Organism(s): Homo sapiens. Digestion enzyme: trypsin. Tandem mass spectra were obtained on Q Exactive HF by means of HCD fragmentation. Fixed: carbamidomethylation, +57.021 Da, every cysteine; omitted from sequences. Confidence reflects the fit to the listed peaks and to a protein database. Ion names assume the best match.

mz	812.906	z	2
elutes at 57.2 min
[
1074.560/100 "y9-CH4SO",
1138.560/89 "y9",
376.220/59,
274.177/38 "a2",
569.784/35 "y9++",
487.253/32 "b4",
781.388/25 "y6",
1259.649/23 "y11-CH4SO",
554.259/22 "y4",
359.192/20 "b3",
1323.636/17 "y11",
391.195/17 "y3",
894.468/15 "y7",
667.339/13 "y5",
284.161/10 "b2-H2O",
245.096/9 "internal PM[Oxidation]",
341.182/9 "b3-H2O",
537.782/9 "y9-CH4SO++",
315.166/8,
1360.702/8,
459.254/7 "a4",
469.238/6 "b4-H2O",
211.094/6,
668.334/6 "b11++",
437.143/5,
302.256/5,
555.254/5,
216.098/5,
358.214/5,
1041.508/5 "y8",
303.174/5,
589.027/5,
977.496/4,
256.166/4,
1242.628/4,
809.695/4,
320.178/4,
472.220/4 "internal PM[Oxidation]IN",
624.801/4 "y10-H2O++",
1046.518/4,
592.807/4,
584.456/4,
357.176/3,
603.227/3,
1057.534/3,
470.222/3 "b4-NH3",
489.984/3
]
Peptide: K[Lactyl]TGQPM[Oxidation]INLYTDR
Probability correct: 0.75
Measured neutral mass: 1623.797 Da